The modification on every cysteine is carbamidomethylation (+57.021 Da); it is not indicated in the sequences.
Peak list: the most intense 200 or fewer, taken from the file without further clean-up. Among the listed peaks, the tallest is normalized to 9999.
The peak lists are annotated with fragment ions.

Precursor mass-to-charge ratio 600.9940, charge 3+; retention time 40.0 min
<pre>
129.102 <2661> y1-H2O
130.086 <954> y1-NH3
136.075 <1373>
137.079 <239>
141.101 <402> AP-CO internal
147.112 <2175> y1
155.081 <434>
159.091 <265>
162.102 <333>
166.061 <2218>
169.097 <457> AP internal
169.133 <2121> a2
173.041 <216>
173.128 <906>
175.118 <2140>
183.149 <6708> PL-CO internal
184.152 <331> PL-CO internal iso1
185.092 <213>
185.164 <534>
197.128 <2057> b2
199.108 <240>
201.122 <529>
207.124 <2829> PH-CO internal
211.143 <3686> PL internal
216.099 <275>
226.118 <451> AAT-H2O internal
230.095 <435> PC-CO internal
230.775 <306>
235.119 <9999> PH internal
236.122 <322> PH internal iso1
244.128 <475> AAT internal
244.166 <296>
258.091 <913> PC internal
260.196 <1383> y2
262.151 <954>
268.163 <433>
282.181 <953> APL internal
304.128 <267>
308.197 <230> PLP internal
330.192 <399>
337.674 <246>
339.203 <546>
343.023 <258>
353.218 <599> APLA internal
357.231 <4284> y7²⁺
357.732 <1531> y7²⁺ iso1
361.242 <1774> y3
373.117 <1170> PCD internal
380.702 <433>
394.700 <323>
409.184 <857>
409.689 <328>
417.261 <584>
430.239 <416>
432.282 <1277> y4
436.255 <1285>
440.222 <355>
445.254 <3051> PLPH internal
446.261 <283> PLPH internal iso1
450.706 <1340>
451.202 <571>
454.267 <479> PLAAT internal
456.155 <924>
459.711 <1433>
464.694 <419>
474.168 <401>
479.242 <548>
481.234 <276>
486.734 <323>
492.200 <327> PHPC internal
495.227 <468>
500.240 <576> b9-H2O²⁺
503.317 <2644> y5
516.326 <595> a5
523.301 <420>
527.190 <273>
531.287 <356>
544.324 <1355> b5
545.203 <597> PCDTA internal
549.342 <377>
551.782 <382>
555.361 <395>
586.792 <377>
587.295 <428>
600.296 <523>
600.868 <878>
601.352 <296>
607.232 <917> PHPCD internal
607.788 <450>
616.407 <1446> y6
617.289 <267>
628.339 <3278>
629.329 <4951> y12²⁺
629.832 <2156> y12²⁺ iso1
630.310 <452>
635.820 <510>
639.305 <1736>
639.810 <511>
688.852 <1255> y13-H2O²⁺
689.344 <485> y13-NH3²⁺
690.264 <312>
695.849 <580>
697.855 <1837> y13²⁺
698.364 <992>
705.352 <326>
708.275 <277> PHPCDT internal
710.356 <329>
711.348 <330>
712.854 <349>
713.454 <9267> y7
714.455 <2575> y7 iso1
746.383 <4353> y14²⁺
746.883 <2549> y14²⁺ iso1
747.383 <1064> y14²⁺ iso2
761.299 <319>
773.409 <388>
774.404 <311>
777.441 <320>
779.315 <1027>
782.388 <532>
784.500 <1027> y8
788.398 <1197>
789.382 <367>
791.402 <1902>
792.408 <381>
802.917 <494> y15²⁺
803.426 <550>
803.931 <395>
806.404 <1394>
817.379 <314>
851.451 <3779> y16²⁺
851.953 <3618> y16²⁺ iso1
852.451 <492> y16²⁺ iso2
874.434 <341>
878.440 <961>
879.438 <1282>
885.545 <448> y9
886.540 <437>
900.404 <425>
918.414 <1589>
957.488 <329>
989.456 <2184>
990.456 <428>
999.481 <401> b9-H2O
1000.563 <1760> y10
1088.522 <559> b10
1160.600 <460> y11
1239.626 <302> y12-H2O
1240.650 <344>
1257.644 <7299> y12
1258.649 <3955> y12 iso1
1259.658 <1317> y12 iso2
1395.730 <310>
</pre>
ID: VPLPHPCDTAPLAATLK, 99%
Molecular formula: C81H133N21O23S
Precursor mass error: -0.1 ppm
Explained intensity: 67%
Cleavages seen: 16 of 16
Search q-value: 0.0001
Neutral mass: 1799.960 Da

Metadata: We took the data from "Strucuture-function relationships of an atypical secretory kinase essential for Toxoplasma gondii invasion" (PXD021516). This sample is of Toxoplasma gondii GT1 origin. Proteins were proteolysed with trypsin. For these measurements the instrument was Q Exactive Plus.